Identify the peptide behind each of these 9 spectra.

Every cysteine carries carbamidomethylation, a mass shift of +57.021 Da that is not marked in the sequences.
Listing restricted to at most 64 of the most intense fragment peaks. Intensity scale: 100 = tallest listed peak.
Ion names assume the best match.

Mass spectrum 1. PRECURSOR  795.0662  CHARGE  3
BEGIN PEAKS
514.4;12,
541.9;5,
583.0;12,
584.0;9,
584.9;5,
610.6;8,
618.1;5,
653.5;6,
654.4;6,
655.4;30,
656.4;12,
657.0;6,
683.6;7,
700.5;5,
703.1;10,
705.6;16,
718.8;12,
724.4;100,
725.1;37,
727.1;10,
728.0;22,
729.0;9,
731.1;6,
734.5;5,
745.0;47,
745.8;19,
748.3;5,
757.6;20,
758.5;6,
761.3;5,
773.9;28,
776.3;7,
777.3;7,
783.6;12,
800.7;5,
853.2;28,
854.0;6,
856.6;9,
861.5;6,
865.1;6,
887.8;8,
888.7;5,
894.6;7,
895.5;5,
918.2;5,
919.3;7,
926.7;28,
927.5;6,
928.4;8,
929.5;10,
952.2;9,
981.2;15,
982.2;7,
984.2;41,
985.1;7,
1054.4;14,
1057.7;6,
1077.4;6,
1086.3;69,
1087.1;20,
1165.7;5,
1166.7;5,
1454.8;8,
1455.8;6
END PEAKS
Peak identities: y6 (655.4) | y7 +K (783.6) | y10++ +NQG (541.9) | y11++ +H (610.6) | y14++ +PTA (745.0) | y16++ +SE (853.2) | y17++ +M(ox) (926.7) | y18++ +D (984.2) | y19++ +F (1057.7) | y19+++ (705.6) | y20++ +G (1086.3) | y20+++ (724.4) | y21+++ +V (757.6) | b11++ (583.0) | b16++ (865.1) | b7-H2O (748.3) | y6 iso1 (656.4)
Matches:
- LVGFDM(ox)SEPTAHNQGKPQAIAR 90%
Precursor error: +0.7 ppm; Organism: Chlamydomonas reinhardtii

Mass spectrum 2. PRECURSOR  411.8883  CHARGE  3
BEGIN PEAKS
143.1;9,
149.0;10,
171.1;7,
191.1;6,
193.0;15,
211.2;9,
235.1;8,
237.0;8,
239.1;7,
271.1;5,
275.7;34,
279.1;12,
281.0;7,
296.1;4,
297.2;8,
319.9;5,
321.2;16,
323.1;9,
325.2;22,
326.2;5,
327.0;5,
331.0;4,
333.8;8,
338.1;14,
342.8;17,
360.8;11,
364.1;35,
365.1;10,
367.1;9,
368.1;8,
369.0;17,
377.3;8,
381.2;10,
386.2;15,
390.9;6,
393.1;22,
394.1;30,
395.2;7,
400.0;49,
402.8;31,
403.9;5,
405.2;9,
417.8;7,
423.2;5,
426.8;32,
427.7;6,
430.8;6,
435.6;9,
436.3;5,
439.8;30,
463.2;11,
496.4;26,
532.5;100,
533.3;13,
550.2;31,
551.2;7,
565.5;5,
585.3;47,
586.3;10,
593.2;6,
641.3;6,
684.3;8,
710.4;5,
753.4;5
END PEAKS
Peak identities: y3 +GCK (364.1) | y4 +V (463.2) | y5 +S (550.2) | y5++ (275.7) | y6++ +V (325.2) | y7++ +A (360.8) | y9++ +GT (439.8) | b6 (585.3) | b7 +V (684.3) | b7++ (342.8) | b8++ +S (386.2) | b9++ +V (435.6) | b3-H2O (338.1) | b7-H2O++ (333.8) | b8-H2O (753.4) | b8-H2O++ (377.3) | b9-H2O++ (426.8) | y10++ or b5-H2O (496.4) | y3 iso1 (365.1) | y5 iso1 (551.2) | b6 iso1 (586.3)
Matches:
- EILGTAVSVGCK 99%
Precursor error: -0.3 ppm

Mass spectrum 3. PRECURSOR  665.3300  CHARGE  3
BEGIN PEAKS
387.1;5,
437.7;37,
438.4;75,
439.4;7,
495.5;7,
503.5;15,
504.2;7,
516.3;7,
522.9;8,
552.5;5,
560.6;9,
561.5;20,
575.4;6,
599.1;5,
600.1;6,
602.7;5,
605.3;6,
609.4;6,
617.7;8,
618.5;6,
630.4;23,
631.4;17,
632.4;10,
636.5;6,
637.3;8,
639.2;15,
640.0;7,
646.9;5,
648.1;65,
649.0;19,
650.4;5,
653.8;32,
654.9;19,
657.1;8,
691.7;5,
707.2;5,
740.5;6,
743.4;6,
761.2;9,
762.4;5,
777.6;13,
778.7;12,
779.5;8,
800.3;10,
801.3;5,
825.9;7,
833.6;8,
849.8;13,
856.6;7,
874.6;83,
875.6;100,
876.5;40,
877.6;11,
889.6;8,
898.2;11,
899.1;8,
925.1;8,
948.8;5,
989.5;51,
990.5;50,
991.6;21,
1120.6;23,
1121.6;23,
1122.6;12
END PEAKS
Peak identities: y6 (630.4) | y7 +F (777.6) | y8 +P (874.6) | y9++ +M (503.5) | b9 (989.5) | b9++ (495.5) | b7-H2O (743.4) | a5 (575.4) | y8++ or b8++ (437.7) | b10++ or y10++ (560.6) | y10 or b10 (1120.6)
Matches:
- VTEWSSALDMPFPLMAAK 90%
Precursor error: -0.4 ppm; Organism: Chlamydomonas reinhardtii

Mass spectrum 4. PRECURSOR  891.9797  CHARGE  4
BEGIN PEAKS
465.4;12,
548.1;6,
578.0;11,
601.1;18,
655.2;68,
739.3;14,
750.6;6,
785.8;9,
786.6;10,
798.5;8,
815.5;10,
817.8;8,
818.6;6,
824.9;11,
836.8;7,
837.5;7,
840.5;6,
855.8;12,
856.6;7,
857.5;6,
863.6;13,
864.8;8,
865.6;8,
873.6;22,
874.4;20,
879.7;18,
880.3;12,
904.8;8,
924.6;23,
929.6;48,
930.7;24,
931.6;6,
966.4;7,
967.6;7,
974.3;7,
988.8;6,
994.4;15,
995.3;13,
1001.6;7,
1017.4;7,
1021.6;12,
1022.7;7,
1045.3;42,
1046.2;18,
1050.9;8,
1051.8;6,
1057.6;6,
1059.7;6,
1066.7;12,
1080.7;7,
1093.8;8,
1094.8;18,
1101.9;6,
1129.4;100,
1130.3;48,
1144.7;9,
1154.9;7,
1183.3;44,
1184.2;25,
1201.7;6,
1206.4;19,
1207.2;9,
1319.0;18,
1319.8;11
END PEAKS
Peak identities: y9 (929.6) | y9++ (465.4) | y11 +GA (1057.6) | y12++ +P (578.0) | y14++ +PG (655.2) | y23++ (1101.9) | b18++ (988.8) | b19++ +L (1045.3) | b20++ +P (1093.8) | b21++ +A (1129.4) | b23++ +PG (1206.4) | b26++ +PGA (1319.0) | y8-NH3 (815.5) | y19++ or b26+++ (879.7) | y9 iso1 (930.7)
Matches:
- RPLELWLADPATGACRPALPAPGPGAPGPLGLGYR 90%
Precursor error: +2.1 ppm; Organism: Chlamydomonas reinhardtii

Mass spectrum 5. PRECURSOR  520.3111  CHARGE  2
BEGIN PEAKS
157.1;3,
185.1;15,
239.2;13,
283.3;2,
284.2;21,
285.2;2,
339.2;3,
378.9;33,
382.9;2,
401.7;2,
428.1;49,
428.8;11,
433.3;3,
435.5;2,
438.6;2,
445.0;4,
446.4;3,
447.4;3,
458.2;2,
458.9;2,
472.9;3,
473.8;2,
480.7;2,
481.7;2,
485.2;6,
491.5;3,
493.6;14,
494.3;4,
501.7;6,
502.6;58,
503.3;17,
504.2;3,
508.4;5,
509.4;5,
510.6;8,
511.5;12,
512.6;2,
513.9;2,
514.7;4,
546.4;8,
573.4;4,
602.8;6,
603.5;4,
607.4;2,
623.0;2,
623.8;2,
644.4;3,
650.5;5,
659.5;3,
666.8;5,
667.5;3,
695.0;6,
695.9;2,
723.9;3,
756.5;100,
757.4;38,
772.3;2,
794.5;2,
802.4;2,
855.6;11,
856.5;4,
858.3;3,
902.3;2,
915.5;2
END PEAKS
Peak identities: y3 +EER (433.3) | y4 +L (546.4) | y5 +L (659.5) | y6 +P (756.5) | y6++ (378.9) | y7 +V (855.6) | y7++ (428.1) | b2 +LA (185.1) | b3 +V (284.2) | b5 +PL (494.3) | b6 +L (607.4) | prec-H2O++ (511.5) | y6 iso1 (757.4) | y7 iso1 (856.5)
Matches:
- LAVPLLEER 99%
Precursor error: +0.3 ppm; Organism: Chlamydomonas reinhardtii

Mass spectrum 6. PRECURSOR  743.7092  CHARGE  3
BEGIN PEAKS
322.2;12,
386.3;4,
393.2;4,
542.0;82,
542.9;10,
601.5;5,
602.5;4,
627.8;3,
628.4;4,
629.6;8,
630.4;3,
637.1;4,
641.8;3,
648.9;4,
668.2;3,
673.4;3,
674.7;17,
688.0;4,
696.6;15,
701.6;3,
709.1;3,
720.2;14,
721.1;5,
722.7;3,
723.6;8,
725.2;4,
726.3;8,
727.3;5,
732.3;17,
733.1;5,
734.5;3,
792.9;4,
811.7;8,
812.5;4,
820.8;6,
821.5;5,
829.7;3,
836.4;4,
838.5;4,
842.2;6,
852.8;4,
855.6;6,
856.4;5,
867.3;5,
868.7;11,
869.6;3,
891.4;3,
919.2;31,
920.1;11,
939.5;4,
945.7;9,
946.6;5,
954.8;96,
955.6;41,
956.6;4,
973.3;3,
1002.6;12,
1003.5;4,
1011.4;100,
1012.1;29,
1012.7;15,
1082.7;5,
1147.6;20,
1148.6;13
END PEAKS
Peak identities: y7 (855.6) | y9 +AR (1082.7) | y9++ (542.0) | y11++ +GD (627.8) | y12++ +H (696.6) | y14++ +MV (811.7) | y15++ +N (868.7) | y16++ +T (919.2) | y17++ +A (954.8) | y18+++ +I (674.7) | y19+++ +H (720.2) | b3 +AHI (322.2) | b4 +A (393.2) | b11 (1147.6) | y17-H2O++ (945.7) | y8 or y18++ (1011.4) | b11 iso1 (1148.6)
Matches:
- AHIATNMVHGDARPPNCLVR 99%
Precursor error: +0.1 ppm; Organism: Chlamydomonas reinhardtii

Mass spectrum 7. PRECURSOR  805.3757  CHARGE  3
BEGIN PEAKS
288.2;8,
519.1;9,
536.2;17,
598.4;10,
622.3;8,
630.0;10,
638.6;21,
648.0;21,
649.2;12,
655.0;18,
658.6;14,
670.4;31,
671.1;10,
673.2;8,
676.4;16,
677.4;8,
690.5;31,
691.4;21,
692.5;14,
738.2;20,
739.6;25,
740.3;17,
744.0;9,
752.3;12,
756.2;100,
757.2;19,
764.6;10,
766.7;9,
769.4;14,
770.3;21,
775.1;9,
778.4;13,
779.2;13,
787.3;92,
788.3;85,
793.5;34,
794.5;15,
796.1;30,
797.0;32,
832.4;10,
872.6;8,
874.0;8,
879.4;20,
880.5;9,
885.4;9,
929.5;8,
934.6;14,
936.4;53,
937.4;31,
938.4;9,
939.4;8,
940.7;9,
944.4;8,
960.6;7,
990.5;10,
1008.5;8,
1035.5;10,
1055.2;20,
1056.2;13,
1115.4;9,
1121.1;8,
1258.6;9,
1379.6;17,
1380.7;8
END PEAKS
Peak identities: y2 +LR (288.2) | y4 +TM(ox) (536.2) | y8 (936.4) | y9 +V (1035.5) | y23++ (1115.4) | b7 (622.3) | b11 (1008.5) | b15++ (655.0) | b16 +A (1379.6) | b16++ (690.5) | b17++ +V (740.3) | b23-H2O++ (1055.2) | y7 or b10 (879.4) | y8 iso1 (937.4) | b16 iso1 (1380.7)
Matches:
- ALPGPGEGEAEGEGGAVGDDLTM(ox)LR 90%
Precursor error: -0.6 ppm; Organism: Chlamydomonas reinhardtii

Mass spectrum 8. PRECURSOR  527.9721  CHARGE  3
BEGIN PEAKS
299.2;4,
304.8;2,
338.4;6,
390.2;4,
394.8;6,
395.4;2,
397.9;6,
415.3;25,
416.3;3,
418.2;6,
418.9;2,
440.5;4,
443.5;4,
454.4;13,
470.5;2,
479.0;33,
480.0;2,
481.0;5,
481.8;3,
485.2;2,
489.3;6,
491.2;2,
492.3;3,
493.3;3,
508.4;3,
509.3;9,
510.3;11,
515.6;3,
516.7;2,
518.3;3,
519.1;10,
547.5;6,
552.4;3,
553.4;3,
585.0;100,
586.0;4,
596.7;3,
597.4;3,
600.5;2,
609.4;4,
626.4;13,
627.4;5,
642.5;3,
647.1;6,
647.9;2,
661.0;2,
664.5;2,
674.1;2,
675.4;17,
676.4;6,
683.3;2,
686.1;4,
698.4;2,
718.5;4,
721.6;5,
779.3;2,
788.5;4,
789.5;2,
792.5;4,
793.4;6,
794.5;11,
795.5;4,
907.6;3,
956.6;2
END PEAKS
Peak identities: y4 (390.2) | y5 +V (489.3) | y6 +W (675.4) | y7 +I (788.5) | y7++ (394.8) | y9 +PA (956.6) | y9++ (479.0) | y12++ +PTE (642.5) | b3 +KAV (299.2) | b6 +PTE (626.4) | b8 +PA (794.5) | b8++ (397.9) | b9 +I (907.6) | b9++ (454.4) | y11-H2O++ (585.0) | b6-NH3 (609.4) | b6 iso1 (627.4) | y6 iso1 (676.4) | y7 iso1 (789.5) | b8 iso1 (795.5)
Matches:
- KAVPTEPAIWVTAAK 99%
Precursor error: +1.2 ppm; Organism: Chlamydomonas reinhardtii

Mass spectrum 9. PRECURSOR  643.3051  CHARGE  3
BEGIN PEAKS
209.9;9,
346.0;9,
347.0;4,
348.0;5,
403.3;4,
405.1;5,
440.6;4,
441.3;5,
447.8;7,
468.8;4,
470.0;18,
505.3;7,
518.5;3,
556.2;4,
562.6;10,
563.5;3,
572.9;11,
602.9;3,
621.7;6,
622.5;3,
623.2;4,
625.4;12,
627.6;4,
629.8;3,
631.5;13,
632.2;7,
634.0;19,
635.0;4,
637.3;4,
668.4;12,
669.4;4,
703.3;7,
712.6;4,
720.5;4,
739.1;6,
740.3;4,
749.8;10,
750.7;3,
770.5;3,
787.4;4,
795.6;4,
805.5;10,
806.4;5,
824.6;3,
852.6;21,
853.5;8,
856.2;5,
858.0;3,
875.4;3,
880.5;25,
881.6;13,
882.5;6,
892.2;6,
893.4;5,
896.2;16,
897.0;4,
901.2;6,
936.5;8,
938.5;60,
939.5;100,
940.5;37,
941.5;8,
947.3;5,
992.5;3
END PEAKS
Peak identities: y5 (668.4) | y6 +H (805.5) | y7 +M (936.5) | y15++ (739.1) | y16++ +L (795.6) | y18++ +GG (852.6) | y19++ +S (896.2) | b13 (992.5) | b14++ +M (562.6) | y5 iso1 (669.4) | y6 iso1 (806.4)
Matches:
- HSGGLAAGGGGAVMHYWGSR 99%
Precursor error: +1.4 ppm

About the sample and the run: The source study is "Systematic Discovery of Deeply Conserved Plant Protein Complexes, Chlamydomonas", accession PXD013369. organism=Chlamydomonas reinhardtii. Proteins were digested with trypsin. Fragment masses are of low resolution, good to about 0.5 m/z.